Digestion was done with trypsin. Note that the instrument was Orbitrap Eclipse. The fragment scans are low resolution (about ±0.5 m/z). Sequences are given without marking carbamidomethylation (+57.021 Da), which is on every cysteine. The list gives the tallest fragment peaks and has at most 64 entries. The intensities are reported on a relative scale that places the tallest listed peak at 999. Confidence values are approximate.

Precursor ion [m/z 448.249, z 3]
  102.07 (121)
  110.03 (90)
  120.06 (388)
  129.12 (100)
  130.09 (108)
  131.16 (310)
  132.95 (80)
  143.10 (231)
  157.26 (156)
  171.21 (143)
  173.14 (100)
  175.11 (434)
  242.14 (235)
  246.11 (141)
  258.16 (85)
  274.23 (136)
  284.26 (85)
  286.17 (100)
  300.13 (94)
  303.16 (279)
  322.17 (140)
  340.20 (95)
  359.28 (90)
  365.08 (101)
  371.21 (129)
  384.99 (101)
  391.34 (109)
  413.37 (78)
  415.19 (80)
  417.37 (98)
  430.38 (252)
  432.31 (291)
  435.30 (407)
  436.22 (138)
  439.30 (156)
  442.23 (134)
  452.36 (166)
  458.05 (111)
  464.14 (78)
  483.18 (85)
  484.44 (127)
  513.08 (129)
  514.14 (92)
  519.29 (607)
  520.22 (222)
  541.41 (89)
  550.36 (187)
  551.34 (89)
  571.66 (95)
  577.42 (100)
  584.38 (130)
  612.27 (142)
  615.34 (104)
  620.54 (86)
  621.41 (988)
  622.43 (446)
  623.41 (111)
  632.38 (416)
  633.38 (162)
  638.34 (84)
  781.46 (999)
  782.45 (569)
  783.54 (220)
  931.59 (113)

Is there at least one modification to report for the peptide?
No reportable modification.

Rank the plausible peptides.
1. AVLQEAVLSEQR - 99%

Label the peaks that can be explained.
| m/z | ion |
|---|---|
| 143.10 | a2 |
| 171.21 | b2 |
| 175.11 | y1 |
| 284.26 | b3 |
| 286.17 | y2-NH3 |
| 303.16 | y2 |
| 415.19 | y3-NH3 |
| 432.31 | y3 |
| 519.29 | y4 |
| 520.22 | y4 13C |
| 541.41 | b5 |
| 612.27 | b6 |
| 615.34 | y5-NH3 |
| 632.38 | y5 |
| 633.38 | y5 13C |
| 931.59 | y8 |

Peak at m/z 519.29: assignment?
For m/z 519.29, the assignment is y4: the last 4 residues (SEQR), charge 1+.

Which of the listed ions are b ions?
b2, b3, b5 and b6.